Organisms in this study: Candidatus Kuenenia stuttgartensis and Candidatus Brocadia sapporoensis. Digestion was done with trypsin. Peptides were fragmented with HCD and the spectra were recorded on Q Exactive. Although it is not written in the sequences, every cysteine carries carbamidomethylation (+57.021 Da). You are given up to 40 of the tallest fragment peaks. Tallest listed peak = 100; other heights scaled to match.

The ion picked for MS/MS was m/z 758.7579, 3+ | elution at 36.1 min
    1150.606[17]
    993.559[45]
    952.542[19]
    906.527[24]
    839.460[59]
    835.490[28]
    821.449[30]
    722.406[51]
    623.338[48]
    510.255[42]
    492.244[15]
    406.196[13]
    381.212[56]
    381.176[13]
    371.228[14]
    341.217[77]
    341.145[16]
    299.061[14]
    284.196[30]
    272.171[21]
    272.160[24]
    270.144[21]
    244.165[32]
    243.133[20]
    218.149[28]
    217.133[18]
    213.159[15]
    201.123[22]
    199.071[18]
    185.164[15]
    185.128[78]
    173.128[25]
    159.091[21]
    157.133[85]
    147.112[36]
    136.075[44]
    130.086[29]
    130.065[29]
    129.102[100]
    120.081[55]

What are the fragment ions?
129.102 = y1-H2O | 130.086 = y1-NH3 | 136.075 = imm. Y | 147.112 = y1 | 157.133 = a2 | 185.128 = b2 | 185.164 = int LV-CO | 201.123 = y2-NH3 | 213.159 = int LV | 218.149 = y2 | 243.133 = int IE | 272.160 = int LSA | 284.196 = b3 | 341.145 = int PEN | 371.228 = int SALV | 381.212 = y3 | 406.196 = int LEY | 492.244 = y4-H2O | 510.255 = y4 | 623.338 = y5 | 722.406 = y6 | 821.449 = b8-H2O | 835.490 = y7 | 839.460 = b8 | 906.527 = y8 | 952.542 = b9 | 993.559 = y9 | 1150.606 = b11-H2O

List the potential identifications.
* ALVKPENSIESLSALVLEYAK 0.99